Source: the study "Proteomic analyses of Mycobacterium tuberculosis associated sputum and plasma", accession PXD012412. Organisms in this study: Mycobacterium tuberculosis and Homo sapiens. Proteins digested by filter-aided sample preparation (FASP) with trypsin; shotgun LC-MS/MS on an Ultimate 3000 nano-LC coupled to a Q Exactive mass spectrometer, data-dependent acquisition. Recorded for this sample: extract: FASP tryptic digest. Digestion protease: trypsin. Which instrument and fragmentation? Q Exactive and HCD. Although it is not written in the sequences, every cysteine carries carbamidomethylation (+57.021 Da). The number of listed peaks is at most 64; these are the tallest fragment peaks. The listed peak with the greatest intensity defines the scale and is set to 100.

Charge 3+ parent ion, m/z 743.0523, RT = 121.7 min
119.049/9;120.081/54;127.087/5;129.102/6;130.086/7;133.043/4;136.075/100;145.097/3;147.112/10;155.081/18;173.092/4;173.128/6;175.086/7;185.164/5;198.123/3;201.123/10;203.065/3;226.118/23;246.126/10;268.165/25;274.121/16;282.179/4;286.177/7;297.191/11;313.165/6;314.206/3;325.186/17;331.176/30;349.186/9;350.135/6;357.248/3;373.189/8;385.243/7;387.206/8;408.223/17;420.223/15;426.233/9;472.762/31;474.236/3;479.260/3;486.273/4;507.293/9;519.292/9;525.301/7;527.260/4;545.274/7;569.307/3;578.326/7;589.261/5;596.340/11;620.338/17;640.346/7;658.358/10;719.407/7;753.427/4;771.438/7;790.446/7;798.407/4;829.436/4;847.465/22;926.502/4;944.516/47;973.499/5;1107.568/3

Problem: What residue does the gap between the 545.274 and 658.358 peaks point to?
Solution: The residue mass of leucine or isoleucine (L/I) is 113.084, which matches the gap of 113.084.

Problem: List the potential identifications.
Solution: ATLVCLISDFYPGAVTVAW[Oxidation]K - 90%

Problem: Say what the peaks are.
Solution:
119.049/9 unassigned;120.081/54 imm(F);127.087/5 unassigned;129.102/6 y1-H2O;130.086/7 y1-NH3;133.043/4 imm(C(cam));136.075/100 imm(Y);145.097/3 a2;147.112/10 y1;155.081/18 b2-H2O;173.092/4 b2;173.128/6 int IS-CO;175.086/7 unassigned;185.164/5 unassigned;198.123/3 unassigned;201.123/10 int IS;203.065/3 int SD;226.118/23 int PGA;246.126/10 int CL-CO;268.165/25 b3-H2O;274.121/16 int CL;282.179/4 unassigned;286.177/7 b3;297.191/11 unassigned;313.165/6 unassigned;314.206/3 int TLV;325.186/17 int PGAV;331.176/30 y2-H2O;349.186/9 y2;350.135/6 int SDF;357.248/3 a4;373.189/8 int LVC;385.243/7 b4;387.206/8 int CLI;408.223/17 unassigned;420.223/15 y3;426.233/9 int PGAVT;472.762/31 y9++;474.236/3 int TLVC;479.260/3 unassigned;486.273/4 int LVCL;507.293/9 unassigned;519.292/9 y4;525.301/7 int PGAVTV;527.260/4 b5-H2O;545.274/7 b5;569.307/3 unassigned;578.326/7 unassigned;589.261/5 unassigned;596.340/11 unassigned;620.338/17 y5;640.346/7 b6-H2O;658.358/10 b6;719.407/7 y6;753.427/4 b7-H2O;771.438/7 b7;790.446/7 y7;798.407/4 unassigned;829.436/4 unassigned;847.465/22 y8;926.502/4 y9-H2O;944.516/47 y9;973.499/5 b9;1107.568/3 unassigned